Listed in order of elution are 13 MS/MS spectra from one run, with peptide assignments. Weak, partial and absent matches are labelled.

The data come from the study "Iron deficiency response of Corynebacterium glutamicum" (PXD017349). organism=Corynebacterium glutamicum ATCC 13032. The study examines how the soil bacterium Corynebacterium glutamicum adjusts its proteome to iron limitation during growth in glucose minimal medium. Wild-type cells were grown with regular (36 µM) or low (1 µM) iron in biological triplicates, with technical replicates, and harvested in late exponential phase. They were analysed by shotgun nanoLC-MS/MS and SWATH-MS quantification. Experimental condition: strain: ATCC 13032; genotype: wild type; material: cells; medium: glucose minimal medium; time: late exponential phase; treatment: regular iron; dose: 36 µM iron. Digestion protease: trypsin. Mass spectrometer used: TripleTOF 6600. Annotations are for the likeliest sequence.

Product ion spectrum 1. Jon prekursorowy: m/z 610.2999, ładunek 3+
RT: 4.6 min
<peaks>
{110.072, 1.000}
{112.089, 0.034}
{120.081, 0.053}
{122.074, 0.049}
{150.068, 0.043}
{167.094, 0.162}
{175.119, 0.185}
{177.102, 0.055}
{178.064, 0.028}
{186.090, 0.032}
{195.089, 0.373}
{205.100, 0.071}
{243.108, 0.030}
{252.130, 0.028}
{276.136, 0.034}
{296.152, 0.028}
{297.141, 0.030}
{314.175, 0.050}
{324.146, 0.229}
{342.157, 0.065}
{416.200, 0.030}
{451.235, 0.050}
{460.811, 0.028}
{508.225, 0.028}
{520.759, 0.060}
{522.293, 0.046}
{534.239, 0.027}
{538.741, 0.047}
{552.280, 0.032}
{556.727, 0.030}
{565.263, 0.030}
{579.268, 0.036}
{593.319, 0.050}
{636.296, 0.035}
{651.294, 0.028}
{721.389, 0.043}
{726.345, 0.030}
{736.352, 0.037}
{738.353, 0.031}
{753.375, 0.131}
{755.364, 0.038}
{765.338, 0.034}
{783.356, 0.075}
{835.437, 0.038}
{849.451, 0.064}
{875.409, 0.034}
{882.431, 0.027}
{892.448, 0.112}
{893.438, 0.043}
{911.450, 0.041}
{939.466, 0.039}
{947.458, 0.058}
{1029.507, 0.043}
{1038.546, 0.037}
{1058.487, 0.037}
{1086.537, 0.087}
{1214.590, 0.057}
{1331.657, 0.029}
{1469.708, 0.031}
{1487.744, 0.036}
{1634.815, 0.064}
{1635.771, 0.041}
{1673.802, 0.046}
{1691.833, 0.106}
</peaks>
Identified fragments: -
Peptide: unassigned
Neutral mass: 1827.878 Da

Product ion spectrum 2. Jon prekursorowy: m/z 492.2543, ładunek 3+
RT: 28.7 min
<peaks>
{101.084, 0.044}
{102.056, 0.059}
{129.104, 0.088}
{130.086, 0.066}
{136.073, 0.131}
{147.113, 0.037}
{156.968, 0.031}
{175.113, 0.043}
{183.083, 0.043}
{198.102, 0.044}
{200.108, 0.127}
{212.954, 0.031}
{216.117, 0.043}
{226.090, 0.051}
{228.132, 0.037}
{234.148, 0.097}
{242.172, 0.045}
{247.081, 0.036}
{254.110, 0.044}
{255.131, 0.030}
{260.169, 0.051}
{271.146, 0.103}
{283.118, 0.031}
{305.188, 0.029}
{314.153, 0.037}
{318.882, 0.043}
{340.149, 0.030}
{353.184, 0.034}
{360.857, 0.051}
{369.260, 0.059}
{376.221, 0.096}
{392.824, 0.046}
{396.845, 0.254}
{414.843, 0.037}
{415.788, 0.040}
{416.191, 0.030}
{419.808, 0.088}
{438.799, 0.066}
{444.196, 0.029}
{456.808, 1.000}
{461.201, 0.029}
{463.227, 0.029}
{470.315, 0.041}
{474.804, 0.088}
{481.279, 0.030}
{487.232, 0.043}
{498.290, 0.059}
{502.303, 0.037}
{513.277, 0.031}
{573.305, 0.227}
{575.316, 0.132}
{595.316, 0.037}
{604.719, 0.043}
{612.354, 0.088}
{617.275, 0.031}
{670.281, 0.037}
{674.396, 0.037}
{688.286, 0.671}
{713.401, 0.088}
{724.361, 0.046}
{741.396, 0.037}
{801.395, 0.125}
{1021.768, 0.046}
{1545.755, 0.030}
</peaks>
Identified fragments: b6+ 688.29, y6+ 575.32, y2+ 234.15, y4+ 376.22, y1-H2O+ 129.10, y1-NH3+ 130.09, immonium E 102.06, y1+ 147.11, b6-H2O+ 670.28, y7+ 674.40, y3+ 305.19
Peptide: ARDTEDLVAQAASK
Chance of being right: 0.99
Molecular formula: C60H103N19O24
Bond coverage: 7 of 13
Neutral mass: 1473.741 Da
Residues whose order the peaks leave open: A1-D6, A9-Q10

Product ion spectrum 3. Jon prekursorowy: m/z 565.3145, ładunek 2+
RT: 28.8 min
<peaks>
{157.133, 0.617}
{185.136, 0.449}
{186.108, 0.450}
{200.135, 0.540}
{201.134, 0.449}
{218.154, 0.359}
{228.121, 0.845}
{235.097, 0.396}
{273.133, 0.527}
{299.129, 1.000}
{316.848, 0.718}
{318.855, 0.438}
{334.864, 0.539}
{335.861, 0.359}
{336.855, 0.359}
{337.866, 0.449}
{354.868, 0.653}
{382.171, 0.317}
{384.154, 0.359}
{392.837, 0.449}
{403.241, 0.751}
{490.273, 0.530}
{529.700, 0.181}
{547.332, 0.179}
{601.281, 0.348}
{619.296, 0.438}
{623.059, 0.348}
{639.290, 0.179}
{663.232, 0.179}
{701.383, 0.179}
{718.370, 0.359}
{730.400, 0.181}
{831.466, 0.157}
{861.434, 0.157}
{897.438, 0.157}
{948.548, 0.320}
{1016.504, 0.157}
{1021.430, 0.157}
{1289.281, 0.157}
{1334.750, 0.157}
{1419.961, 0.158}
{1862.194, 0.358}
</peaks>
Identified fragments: a2+ 157.13, y7+ 619.30, y2+ 218.15, y8+ 718.37, y9+ 831.47
Peptide: LANLVESGGAAK
Chance of being right: 0.90
Molecular formula: C48H84N14O17
Bond coverage: 4 of 11
Neutral mass: 1128.614 Da
Residues whose order the peaks leave open: L1-N3, E6-A10, A11-K12

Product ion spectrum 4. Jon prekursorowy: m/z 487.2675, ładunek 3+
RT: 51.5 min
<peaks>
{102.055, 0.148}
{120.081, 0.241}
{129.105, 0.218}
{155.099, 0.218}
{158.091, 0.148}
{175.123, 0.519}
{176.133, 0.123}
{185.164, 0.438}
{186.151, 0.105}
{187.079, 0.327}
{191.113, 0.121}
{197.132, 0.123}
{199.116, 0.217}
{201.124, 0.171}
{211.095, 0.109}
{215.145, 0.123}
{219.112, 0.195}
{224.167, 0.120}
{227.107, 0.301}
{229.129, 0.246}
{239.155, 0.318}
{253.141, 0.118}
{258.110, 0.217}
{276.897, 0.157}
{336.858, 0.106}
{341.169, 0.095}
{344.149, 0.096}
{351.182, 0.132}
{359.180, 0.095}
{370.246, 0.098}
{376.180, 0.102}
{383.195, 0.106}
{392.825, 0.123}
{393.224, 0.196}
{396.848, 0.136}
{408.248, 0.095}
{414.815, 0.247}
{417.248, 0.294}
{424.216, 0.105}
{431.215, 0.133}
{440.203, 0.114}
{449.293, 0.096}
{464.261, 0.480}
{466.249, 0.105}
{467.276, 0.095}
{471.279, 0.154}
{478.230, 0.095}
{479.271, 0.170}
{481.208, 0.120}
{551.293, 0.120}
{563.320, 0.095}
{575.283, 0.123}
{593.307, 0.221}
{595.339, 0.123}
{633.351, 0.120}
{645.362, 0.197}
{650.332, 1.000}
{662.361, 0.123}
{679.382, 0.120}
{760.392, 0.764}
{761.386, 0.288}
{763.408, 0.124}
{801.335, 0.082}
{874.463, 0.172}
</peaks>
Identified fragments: y6+ 650.33, y4+ 464.26, y2-NH3+ 229.13, immonium F 120.08, y5+ 593.31, internal GEA 258.11, y3+ 393.22, immonium E 102.06, y1-NH3+ 158.09, y7+ 763.41, b6-H2O+ 679.38, b3+ 370.25
Peptide: QKLTPELGEAFAR
Chance of being right: 0.99
Molecular formula: C65H106N18O20
Bond coverage: 6 of 12
Neutral mass: 1458.781 Da
Residues whose order the peaks leave open: Q1-L3, T4-E6, F11-R13

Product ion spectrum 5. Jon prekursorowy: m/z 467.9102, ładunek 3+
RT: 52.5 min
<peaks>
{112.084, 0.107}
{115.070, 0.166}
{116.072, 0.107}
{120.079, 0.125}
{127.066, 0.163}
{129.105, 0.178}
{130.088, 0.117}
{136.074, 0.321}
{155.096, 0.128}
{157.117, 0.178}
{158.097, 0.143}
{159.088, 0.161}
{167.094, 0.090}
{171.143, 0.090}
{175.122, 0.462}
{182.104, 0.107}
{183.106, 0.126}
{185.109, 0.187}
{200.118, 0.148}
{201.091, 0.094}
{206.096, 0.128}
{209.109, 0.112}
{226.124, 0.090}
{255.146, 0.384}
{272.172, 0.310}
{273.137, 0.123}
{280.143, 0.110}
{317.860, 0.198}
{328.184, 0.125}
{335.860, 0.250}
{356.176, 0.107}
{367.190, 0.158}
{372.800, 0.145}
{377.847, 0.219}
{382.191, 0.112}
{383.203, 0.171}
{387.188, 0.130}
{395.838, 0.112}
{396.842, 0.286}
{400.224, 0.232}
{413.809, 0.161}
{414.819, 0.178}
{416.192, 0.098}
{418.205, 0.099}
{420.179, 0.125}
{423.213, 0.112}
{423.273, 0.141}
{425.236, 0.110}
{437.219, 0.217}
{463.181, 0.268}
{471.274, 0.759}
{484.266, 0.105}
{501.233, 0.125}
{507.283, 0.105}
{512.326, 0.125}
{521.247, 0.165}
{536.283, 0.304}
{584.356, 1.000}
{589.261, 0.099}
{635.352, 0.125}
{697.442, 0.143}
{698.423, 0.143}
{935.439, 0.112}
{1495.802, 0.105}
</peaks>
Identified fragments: y5+ 584.36, y4+ 471.27, y1+ 175.12, y2-NH3+ 255.15, immonium Y 136.07, y2+ 272.17, y3+ 400.22, y3-NH3+ 383.20, y1-NH3+ 158.10, y6+ 697.44
Peptide: GGGPSYDAILAQPR
Chance of being right: 0.90
Molecular formula: C61H96N18O20
Bond coverage: 6 of 13
Neutral mass: 1400.709 Da
Residues whose order the peaks leave open: G1-A8

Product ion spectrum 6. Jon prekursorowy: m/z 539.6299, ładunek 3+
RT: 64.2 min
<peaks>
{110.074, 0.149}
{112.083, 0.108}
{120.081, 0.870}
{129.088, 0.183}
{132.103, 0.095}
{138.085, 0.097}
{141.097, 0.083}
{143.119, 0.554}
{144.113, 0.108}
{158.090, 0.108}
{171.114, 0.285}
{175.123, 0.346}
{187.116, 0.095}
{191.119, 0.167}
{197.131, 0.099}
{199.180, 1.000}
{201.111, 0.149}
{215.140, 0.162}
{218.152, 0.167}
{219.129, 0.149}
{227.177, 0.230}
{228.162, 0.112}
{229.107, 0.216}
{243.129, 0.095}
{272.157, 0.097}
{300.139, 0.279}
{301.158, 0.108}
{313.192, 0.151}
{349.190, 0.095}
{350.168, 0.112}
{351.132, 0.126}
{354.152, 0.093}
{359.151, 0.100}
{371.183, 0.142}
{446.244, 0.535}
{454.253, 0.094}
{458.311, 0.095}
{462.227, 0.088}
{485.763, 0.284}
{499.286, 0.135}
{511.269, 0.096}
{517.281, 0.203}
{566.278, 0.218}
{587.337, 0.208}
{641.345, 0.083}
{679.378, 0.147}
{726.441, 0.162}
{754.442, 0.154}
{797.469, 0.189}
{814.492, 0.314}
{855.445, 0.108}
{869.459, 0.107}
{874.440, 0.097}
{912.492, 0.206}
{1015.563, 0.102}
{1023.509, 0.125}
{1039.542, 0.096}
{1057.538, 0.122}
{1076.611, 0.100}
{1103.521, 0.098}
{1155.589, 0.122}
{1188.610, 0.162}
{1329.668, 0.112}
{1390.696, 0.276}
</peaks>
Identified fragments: a2+ 199.18, immonium F 120.08, y7+ 814.49, y12+ 1390.70, b2+ 227.18, y8-NH3+ 912.49, y7-NH3+ 797.47, y10-NH3+ 1155.59, b12+ 1329.67, y1-NH3+ 158.09, b8+ 874.44, y4+ 458.31
Peptide: LIAFDQDAREGILR
Chance of being right: 0.90
Molecular formula: C71H117N21O22
Bond coverage: 5 of 13
Neutral mass: 1615.868 Da
Residues whose order the peaks leave open: A3-D7, R9-E10, G11-I12, L13-R14

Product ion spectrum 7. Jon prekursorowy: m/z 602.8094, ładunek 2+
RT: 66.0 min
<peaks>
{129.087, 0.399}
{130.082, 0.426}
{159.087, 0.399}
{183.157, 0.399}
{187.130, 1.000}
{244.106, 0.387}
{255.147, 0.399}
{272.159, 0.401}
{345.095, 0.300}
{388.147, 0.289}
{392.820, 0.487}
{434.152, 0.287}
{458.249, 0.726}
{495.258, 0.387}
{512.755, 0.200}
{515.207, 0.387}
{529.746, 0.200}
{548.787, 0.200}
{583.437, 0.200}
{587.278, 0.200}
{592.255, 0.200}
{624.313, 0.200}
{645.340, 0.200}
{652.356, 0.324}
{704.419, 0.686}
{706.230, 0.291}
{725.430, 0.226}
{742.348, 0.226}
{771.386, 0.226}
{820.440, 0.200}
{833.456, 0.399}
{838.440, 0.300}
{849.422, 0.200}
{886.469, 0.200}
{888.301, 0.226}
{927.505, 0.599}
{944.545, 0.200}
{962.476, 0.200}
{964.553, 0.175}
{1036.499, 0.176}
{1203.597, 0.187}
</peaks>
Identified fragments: y6+ 704.42, y2-NH3+ 255.15, y7+ 833.46, b2+ 244.11
Peptide: GWQEFVVSPR
Chance of being right: 0.90
Molecular formula: C56H81N15O15
Bond coverage: 3 of 9
Neutral mass: 1203.604 Da
Residues whose order the peaks leave open: G1-W2, F5-R10

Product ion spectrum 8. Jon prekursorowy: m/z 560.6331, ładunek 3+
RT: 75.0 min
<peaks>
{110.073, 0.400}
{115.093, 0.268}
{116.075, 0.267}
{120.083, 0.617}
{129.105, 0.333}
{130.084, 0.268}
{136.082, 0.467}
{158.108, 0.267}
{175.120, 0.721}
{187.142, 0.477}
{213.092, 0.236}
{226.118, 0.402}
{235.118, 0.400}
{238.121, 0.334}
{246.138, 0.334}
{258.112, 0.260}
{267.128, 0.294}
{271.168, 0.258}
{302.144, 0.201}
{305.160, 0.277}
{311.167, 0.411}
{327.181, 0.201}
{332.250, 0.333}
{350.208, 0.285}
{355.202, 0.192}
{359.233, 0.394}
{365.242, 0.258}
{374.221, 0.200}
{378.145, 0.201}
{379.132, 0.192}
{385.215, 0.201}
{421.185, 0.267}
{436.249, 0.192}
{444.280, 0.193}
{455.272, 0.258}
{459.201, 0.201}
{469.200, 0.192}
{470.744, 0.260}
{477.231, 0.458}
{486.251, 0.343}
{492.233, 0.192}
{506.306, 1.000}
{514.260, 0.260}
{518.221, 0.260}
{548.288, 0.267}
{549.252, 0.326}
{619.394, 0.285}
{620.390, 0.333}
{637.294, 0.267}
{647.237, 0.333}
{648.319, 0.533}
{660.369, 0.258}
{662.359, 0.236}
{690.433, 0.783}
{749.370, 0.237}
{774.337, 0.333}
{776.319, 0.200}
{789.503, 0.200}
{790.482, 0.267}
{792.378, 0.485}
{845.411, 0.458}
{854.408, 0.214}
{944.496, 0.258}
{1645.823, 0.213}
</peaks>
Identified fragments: y4+ 506.31, y6+ 690.43, y1+ 175.12, immonium F 120.08, immonium H 110.07, y3+ 359.23, b6-NH3+ 647.24, y5+ 619.39, internal PHGE 421.19, y7+ 789.50
Peptide: QDPHGEAGVVAIFALR
Chance of being right: 0.90
Molecular formula: C75H118N22O22
Bond coverage: 6 of 15
Neutral mass: 1678.877 Da
Residues whose order the peaks leave open: Q1-V9, A14-L15

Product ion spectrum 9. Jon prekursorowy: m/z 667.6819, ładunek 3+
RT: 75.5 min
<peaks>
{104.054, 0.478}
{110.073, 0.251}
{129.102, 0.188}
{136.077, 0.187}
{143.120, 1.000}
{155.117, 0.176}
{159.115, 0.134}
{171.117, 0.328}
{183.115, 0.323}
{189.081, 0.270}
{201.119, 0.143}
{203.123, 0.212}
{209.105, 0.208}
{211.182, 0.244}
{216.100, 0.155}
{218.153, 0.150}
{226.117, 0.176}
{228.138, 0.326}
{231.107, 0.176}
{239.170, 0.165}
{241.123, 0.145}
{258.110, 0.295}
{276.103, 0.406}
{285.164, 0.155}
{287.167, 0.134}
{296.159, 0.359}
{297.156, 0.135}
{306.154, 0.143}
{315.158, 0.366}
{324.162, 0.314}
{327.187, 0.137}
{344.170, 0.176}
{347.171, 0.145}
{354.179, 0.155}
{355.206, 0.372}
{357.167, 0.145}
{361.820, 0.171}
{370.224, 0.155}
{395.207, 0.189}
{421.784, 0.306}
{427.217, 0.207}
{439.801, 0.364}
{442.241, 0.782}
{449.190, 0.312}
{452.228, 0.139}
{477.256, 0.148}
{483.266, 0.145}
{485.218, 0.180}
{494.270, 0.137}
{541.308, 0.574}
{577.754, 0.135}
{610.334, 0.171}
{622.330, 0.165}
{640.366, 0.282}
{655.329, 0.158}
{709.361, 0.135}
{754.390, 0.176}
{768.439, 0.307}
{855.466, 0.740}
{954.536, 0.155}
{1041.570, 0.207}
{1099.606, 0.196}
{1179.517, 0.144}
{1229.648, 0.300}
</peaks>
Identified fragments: a2+ 143.12, y4+ 442.24, y9+ 855.47, y5+ 541.31, immonium M 104.05, internal SGM 276.10, y3+ 355.21, b3+ 228.14, y8+ 768.44, y13+ 1229.65, y6+ 640.37, immonium H 110.07, y11+ 1041.57, internal VSHA 395.21, y1-H2O+ 129.10, b9-H2O+ 754.39, b8-H2O+ 655.33, y10+ 954.54, internal SGA 216.10, y2+ 218.15
Peptide: GLGGLSGMVMGSVSGAVVSHAK
Chance of being right: 0.99
Molecular formula: C84H145N25O27S2
Bond coverage: 11 of 21
Neutral mass: 2000.024 Da
Residues whose order the peaks leave open: G1-G3, G4-V9, M10-G11, G15-A16, A21-K22

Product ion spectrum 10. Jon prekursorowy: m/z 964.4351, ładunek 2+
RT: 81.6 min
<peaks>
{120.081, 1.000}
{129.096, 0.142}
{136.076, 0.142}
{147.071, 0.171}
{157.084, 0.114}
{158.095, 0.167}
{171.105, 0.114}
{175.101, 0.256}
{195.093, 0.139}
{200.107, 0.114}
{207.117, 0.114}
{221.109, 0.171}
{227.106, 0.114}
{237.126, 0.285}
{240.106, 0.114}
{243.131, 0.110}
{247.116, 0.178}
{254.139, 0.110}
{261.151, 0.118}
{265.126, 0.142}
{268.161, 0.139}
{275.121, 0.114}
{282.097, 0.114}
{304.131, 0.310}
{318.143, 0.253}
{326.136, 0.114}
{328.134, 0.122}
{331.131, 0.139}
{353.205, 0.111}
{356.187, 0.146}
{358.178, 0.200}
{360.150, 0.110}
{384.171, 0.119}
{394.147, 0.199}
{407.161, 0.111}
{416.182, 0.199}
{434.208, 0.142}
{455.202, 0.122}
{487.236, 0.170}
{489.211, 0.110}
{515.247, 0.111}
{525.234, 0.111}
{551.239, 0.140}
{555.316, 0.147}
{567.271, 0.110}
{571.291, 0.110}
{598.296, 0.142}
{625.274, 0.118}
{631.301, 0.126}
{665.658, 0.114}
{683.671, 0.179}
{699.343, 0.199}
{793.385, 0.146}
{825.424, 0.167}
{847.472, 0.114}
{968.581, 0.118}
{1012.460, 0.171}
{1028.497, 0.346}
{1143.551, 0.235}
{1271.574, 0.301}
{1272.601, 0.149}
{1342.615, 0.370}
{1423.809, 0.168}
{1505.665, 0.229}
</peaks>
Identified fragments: immonium F 120.08, y12+ 1342.62, y8+ 1028.50, b3-H2O+ 304.13, y11+ 1271.57, y13+ 1505.67, y5+ 699.34, y1-NH3+ 158.10, immonium Y 136.08, y3-NH3+ 434.21, y4+ 598.30, internal ETFF 525.23
Peptide: SSFTYAGADSIETFFER
Chance of being right: 0.90
Molecular formula: C87H122N20O30
Bond coverage: 6 of 16
Neutral mass: 1926.856 Da
Residues whose order the peaks leave open: S1-T4, G7-D9, S10-E12, F14-R17

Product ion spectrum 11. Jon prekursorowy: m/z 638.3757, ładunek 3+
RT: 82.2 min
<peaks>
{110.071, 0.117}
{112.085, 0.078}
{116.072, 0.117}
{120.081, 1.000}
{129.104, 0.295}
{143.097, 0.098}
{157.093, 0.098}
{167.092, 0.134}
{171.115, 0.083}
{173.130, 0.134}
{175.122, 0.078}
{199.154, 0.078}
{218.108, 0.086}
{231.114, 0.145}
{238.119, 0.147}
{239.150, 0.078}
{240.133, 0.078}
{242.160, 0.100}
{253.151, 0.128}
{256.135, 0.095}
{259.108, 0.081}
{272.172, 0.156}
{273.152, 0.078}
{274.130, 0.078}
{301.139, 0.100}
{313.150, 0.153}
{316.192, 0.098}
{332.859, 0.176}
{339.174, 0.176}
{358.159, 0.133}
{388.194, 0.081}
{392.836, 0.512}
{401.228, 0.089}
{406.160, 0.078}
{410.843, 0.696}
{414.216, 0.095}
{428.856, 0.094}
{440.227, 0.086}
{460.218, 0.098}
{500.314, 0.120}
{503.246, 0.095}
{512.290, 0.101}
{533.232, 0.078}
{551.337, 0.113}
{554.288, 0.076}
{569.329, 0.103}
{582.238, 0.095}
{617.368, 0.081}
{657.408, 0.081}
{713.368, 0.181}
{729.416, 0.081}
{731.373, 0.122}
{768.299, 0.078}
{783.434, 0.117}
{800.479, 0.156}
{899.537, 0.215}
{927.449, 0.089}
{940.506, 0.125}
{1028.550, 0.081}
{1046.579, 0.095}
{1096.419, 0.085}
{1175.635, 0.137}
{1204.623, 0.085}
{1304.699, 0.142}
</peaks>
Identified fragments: y1-H2O+ 129.10, b7-H2O+ 713.37, b7+ 731.37, b4+ 401.23, b2+ 171.12
Peptide: LGMVSKDVVVALDGIGLVK
Chance of being right: 0.60
Next best: anything else (prob. 0.40)
Neutral mass: 1912.105 Da

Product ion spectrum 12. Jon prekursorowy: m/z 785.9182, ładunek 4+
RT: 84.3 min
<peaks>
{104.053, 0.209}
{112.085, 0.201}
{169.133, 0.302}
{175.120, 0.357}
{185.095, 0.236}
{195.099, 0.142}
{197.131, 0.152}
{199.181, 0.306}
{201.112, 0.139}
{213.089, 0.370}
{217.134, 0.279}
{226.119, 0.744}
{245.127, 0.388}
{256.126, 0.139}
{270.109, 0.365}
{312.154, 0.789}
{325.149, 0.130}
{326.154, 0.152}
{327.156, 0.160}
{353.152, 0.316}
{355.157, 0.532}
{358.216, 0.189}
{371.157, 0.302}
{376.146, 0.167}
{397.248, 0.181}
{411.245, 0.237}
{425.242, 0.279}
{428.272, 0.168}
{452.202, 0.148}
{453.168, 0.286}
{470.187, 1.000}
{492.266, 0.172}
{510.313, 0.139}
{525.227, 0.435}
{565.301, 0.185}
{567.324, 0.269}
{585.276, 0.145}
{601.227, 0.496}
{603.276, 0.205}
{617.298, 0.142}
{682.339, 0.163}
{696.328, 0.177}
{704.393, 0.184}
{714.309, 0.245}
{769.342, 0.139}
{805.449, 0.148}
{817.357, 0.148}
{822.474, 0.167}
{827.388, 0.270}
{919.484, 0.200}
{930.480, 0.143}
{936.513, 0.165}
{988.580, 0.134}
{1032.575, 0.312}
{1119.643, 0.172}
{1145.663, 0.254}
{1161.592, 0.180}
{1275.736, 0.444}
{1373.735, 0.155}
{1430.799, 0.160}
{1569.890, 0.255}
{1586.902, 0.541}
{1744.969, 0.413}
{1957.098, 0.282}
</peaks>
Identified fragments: internal PQED 470.19, internal PVD 312.15, y14+ 1586.90, internal PQEDM 601.23, y16+ 1744.97, internal PDG 270.11, y1+ 175.12, y9-NH3+ 1032.58, a2+ 199.18, internal PDGT 371.16, y18+ 1957.10, internal PVDI 425.24, b7+ 827.39, y14-NH3+ 1569.89, y10-NH3+ 1145.66, y3-NH3+ 411.25, immonium M 104.05, y8-NH3+ 919.48, y6-NH3+ 704.39, y3+ 428.27, y7+ 822.47, y8+ 936.51, y7-NH3+ 805.45, y4-NH3+ 510.31
Peptide: ILPQEDMPFLPDGTPVDIILNTHGVPRR
Chance of being right: 0.90
Molecular formula: C141H226N38O41S
Bond coverage: 8 of 27
Neutral mass: 3139.644 Da
Residues whose order the peaks leave open: I1-M7, P8-L10, P11-D12, G13-T14, P15-L20, T22-V25, P26-R27

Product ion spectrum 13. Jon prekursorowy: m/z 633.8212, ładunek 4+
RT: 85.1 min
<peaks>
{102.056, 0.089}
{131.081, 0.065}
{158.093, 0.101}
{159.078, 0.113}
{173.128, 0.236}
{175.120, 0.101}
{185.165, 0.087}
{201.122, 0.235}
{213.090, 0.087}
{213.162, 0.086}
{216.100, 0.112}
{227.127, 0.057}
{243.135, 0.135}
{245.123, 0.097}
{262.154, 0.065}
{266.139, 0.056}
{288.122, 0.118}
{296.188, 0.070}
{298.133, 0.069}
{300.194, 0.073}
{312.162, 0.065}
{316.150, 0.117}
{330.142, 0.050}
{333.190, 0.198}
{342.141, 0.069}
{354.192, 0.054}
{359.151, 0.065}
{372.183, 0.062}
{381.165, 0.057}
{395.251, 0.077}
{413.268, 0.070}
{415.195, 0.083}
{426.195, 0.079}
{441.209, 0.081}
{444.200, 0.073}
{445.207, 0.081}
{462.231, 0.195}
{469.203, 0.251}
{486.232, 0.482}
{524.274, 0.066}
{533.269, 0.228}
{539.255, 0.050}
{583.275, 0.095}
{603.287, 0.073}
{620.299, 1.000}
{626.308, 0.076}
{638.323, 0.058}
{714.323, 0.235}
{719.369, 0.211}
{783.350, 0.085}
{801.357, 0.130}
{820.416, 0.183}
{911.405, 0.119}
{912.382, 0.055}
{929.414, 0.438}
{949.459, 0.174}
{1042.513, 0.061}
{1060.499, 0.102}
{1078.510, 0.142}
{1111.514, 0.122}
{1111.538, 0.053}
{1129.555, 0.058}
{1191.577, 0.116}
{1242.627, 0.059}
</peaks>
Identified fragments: y6+ 620.30, b5+ 486.23, b9+ 929.41, b5-NH3+ 469.20, internal IS-CO 173.13, internal IS 201.12, b7+ 714.32, y5+ 533.27, y7+ 719.37, y3+ 333.19, y4+ 462.23, y8+ 820.42, y9+ 949.46, y10+ 1078.51, internal LE 243.14, b8+ 801.36, b11-H2O+ 1111.51, b9-H2O+ 911.41, internal SAE 288.12, y11+ 1191.58, internal SA 159.08, internal SQ 216.10, y10-H2O+ 1060.50, y1-NH3+ 158.09, y1+ 175.12, y2-NH3+ 245.12, b6+ 583.28, immonium E 102.06, internal LV-CO 185.17, internal LV 213.16, b8-H2O+ 783.35, b4+ 415.20, y4-NH3+ 445.21, internal SLV 300.19, y2+ 262.15, internal SA-CO 131.08, b10+ 1042.51, b12+ 1242.63, b9-NH3+ 912.38
Peptide: KGDNAPMSQISLVLEETVSAEASR
Chance of being right: 0.99
Molecular formula: C105H178N30O40S
Bond coverage: 19 of 23
Neutral mass: 2531.256 Da
Residues whose order the peaks leave open: K1-N4, S11-L12